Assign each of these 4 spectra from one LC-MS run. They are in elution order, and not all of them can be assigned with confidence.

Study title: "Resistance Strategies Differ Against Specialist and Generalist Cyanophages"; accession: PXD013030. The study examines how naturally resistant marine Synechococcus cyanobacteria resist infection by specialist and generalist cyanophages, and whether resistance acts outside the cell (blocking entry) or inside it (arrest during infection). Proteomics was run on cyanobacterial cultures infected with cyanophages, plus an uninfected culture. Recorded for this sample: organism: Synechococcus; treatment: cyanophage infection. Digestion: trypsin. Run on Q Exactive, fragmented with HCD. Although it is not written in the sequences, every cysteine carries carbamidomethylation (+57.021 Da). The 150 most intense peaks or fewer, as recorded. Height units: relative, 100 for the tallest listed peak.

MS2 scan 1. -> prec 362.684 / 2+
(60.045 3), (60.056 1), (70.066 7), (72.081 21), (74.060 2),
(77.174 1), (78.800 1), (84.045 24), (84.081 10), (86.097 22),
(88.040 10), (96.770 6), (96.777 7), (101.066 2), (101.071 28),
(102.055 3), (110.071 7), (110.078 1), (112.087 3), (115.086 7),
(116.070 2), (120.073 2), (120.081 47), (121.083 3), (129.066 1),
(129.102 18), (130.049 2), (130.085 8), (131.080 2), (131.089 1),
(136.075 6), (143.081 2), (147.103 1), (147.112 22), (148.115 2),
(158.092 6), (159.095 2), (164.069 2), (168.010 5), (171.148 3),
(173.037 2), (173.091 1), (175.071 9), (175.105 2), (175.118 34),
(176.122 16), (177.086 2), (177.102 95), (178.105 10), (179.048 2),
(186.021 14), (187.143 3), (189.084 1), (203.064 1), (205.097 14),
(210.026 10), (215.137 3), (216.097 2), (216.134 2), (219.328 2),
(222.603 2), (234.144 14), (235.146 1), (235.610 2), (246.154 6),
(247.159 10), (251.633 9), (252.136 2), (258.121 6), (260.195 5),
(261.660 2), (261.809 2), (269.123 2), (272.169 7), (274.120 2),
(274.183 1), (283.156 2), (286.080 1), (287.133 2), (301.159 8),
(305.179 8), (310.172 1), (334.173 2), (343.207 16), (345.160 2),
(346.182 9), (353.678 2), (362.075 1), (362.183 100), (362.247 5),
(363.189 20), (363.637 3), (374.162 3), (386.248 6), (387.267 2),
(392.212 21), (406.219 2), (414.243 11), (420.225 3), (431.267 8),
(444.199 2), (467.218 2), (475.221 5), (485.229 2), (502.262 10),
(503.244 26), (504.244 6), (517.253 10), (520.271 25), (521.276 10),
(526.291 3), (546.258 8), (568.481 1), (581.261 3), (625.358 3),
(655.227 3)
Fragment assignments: 147.11 [y1 +K], 234.14 [y2 +S], 305.18 [y3 +A], 392.21 [y4 +S], 520.27 [y5 +Q], 334.17 [y6++ +F], 205.10 [b2 +GF], 129.10 [y1-H2O], 130.09 [y1-NH3], 216.13 [y2-H2O], 502.26 [y5-H2O], 503.24 [y5-NH3], 251.63 [y5-H2O++], 177.10 [a2], 353.68 [prec-H2O++], 269.12 [internal QSA-H2O], 287.13 [internal QSA], 60.05 [immonium S], 84.05 [immonium Q-NH3], 84.08 [immonium K-NH3], 101.07 [immonium Q], 120.08 [immonium F], 121.08 [immonium F M+1], 131.09 [y1-NH3 M+1], 148.12 [y1 M+1], 178.11 [a2 M+1], 235.15 [y2 M+1], 252.14 [y5-H2O++ M+1], 504.24 [y5-NH3 M+1], 521.28 [y5 M+1]
Proposed peptide: GFQSASK
Posterior probability: 0.95

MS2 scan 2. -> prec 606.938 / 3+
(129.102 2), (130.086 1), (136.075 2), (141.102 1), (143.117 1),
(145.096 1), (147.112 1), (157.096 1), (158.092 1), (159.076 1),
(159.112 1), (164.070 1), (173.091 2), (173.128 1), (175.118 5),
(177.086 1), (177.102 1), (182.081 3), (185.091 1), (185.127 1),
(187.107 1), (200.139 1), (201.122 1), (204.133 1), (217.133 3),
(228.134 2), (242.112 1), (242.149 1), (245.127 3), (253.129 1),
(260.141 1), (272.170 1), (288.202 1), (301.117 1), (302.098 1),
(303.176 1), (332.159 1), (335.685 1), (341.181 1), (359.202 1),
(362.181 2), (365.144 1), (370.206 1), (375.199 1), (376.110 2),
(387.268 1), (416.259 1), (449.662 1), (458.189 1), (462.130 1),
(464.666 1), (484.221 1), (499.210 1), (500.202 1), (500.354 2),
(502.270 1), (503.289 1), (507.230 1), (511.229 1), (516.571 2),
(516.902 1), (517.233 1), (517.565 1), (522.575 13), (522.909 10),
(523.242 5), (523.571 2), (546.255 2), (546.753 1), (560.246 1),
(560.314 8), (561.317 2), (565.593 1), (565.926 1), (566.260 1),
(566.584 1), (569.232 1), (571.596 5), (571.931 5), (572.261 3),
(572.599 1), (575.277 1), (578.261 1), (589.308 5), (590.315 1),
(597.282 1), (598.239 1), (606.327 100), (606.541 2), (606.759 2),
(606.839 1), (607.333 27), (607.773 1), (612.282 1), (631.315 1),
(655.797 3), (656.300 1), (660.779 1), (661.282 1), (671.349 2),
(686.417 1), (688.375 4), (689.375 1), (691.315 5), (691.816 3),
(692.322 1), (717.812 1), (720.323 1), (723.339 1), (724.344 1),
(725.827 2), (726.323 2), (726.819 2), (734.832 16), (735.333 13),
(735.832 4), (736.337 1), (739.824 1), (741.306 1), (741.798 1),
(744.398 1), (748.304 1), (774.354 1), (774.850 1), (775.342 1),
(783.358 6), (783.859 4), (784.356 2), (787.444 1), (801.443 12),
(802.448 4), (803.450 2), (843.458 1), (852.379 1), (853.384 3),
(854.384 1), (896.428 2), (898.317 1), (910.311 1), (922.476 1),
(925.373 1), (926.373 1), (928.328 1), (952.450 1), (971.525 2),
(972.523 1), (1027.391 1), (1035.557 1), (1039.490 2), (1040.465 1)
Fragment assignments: no ion series assigned
Proposed peptide: unidentified

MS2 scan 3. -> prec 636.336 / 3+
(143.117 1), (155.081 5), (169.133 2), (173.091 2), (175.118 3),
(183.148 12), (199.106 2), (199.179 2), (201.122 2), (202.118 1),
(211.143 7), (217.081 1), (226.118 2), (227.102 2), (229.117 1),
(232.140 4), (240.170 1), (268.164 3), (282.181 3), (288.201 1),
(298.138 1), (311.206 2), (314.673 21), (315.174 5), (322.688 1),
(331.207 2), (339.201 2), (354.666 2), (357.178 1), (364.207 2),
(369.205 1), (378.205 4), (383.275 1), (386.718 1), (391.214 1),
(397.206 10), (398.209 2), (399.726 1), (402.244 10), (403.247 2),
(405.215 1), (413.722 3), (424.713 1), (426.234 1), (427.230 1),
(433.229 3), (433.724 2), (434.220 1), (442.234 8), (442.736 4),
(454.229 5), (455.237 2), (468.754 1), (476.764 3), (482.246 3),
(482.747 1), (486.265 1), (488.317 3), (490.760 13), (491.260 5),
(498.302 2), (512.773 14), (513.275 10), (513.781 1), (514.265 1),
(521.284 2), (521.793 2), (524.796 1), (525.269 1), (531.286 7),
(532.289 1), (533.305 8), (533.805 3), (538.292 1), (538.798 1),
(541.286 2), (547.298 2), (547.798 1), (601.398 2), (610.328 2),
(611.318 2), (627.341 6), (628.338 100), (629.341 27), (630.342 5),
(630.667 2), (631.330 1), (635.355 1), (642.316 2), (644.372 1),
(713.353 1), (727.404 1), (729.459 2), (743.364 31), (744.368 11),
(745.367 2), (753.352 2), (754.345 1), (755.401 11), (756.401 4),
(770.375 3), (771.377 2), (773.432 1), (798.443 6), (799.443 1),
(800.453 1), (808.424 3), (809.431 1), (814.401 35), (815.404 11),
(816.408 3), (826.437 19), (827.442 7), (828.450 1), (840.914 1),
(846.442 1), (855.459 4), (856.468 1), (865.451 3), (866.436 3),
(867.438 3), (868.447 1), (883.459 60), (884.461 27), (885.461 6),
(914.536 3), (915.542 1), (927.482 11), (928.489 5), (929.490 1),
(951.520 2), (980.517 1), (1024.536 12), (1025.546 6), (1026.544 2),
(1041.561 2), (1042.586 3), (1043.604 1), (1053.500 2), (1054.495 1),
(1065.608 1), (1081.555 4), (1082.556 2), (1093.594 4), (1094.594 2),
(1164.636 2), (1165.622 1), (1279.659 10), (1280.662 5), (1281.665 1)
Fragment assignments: 175.12 [y1 +R], 232.14 [y2 +G], 331.21 [y3 +V], 402.24 [y4 +A], 531.29 [y5 +E], 628.34 [y6 +P], 314.67 [y6++], 743.36 [y7 +D], 814.40 [y8 +A], 927.48 [y9 +L], 1024.54 [y10 +P], 512.77 [y10++], 1081.56 [y11 +G], 541.29 [y11++], 840.91 [y16++], 383.28 [b3 +LIR], 498.30 [b4 +D], 627.34 [b5 +E], 755.40 [b6 +Q], 378.21 [b6++], 826.44 [b7 +A], 413.72 [b7++], 883.46 [b8 +G], 442.23 [b8++], 980.52 [b9 +P], 490.76 [b9++], 1093.59 [b10 +L], 547.30 [b10++], 1164.64 [b11 +A], 1279.66 [b12 +D], 514.27 [y5-NH3], 754.35 [y15-NH3++], 808.42 [b7-H2O], 865.45 [b8-H2O], 866.44 [b8-NH3], 433.23 [b8-H2O++], 433.72 [b8-NH3++], 482.25 [b9-NH3++], 538.29 [b10-H2O++], 631.33 [b12-H2O++], 199.18 [a2], 727.40 [a6], 798.44 [a7], 855.46 [a8], 155.08 [internal GP], 183.15 [internal PL-CO], 199.11 [internal PE-CO], 211.14 [internal PL], 226.12 [internal AGP], 227.10 [internal PE], 268.16 [internal GPL], 282.18 [internal PLA], 298.14 [internal PEA], 339.20 [internal AGPL], 397.21 [internal PLAD], 454.23 [internal PEAVG], 315.17 [y6++ M+1], 398.21 [internal PLAD M+1], 403.25 [y4 M+1], 442.74 [b8++ M+1], 482.75 [b9-NH3++ M+1], 491.26 [b9++ M+1], 513.28 [y10++ M+1], 513.78 [y10++ M+2], 532.29 [y5 M+1], 538.80 [b10-H2O++ M+1], 547.80 [b10++ M+1], 629.34 [y6 M+1], 630.34 [y6 M+2], 744.37 [y7 M+1], 745.37 [y7 M+2], 756.40 [b6 M+1], 799.44 [a7 M+1], 800.45 [a7 M+2], 809.43 [b7-H2O M+1], 815.40 [y8 M+1], 816.41 [y8 M+2], 827.44 [b7 M+1], 828.45 [b7 M+2], 856.47 [a8 M+1], 867.44 [b8-NH3 M+1], 868.45 [b8-NH3 M+2], 884.46 [b8 M+1], 885.46 [b8 M+2], 928.49 [y9 M+1], 929.49 [y9 M+2], 1025.55 [y10 M+1], 1026.54 [y10 M+2], 1082.56 [y11 M+1], 1094.59 [b10 M+1], 1280.66 [b12 M+1], 1281.67 [b12 M+2]
Proposed peptide: LIRDEQAGPLADPEAVGR
Posterior probability: 0.99

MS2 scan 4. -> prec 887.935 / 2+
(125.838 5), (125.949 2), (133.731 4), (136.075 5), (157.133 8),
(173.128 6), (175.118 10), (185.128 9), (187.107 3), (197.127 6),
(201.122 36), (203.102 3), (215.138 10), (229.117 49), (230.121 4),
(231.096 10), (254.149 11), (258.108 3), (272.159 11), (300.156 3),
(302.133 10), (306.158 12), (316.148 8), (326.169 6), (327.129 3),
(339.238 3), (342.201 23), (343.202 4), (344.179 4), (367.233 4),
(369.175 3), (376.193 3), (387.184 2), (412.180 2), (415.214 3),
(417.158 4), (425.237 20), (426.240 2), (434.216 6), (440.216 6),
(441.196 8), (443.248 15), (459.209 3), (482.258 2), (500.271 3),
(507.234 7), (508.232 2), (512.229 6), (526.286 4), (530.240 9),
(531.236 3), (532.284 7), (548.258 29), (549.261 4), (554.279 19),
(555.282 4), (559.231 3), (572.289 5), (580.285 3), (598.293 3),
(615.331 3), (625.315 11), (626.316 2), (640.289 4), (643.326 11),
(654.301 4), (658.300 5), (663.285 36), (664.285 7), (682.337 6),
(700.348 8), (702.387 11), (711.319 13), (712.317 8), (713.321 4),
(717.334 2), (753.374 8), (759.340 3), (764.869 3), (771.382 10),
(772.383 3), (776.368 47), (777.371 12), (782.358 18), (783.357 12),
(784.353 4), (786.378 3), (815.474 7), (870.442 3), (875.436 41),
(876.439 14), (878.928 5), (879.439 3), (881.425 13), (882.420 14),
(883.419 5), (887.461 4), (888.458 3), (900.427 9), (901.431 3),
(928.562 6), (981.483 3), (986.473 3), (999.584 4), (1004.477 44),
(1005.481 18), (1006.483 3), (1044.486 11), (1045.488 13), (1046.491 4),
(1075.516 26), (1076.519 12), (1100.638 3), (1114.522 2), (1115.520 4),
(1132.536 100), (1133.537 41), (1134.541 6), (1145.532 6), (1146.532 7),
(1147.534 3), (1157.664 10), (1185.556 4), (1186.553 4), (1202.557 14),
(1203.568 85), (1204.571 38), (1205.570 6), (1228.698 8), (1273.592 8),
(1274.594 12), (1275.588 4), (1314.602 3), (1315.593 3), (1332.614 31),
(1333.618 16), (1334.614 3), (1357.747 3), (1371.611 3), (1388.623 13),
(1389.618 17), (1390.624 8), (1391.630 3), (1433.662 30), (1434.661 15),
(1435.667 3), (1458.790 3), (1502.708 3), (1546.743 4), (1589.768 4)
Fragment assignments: 175.12 [y1 +R], 306.16 [y2 +M], 434.22 [y3 +Q], 548.26 [y4 +N], 663.29 [y5 +D], 776.37 [y6 +L], 875.44 [y7 +V], 1004.48 [y8 +E], 1075.52 [y9 +A], 1132.54 [y10 +G], 1203.57 [y11 +A], 1332.61 [y12 +E], 1433.66 [y13 +T], 717.33 [y13++], 1546.74 [y14 +L], 229.12 [b2 +DI], 342.20 [b3 +L], 443.25 [b4 +T], 572.29 [b5 +E], 643.33 [b6 +A], 700.35 [b7 +G], 771.38 [b8 +A], 900.43 [b9 +E], 531.24 [y4-NH3], 759.34 [y6-NH3], 986.47 [y8-H2O], 1114.52 [y10-H2O], 1115.52 [y10-NH3], 1185.56 [y11-H2O], 1314.60 [y12-H2O], 1315.59 [y12-NH3], 658.30 [y12-NH3++], 764.87 [y14-H2O++], 425.24 [b4-H2O], 554.28 [b5-H2O], 625.32 [b6-H2O], 682.34 [b7-H2O], 753.37 [b8-H2O], 882.42 [b9-H2O], 981.48 [b10-H2O], 201.12 [a2], 615.33 [a6], 878.93 [prec-H2O++], 197.13 [internal LT-H2O], 203.10 [internal TE-CO], 215.14 [internal LT], 231.10 [internal TE], 258.11 [internal EAG], 300.16 [internal AEV], 302.13 [internal TEA], 326.17 [internal LTE-H2O], 344.18 [internal LTE], 415.21 [internal LTEA], 230.12 [b2 M+1], 343.20 [b3 M+1], 426.24 [b4-H2O M+1], 549.26 [y4 M+1], 555.28 [b5-H2O M+1], 626.32 [b6-H2O M+1], 664.29 [y5 M+1], 772.38 [b8 M+1], 777.37 [y6 M+1], 876.44 [y7 M+1], 883.42 [b9-H2O M+1], 901.43 [b9 M+1], 1005.48 [y8 M+1], 1006.48 [y8 M+2], 1076.52 [y9 M+1], 1133.54 [y10 M+1], 1134.54 [y10 M+2], 1186.55 [y11-H2O M+1], 1204.57 [y11 M+1], 1205.57 [y11 M+2], 1333.62 [y12 M+1], 1334.61 [y12 M+2], 1434.66 [y13 M+1], 1435.67 [y13 M+2]
Proposed peptide: DILTEAGAEVLDNQMR
Posterior probability: 0.99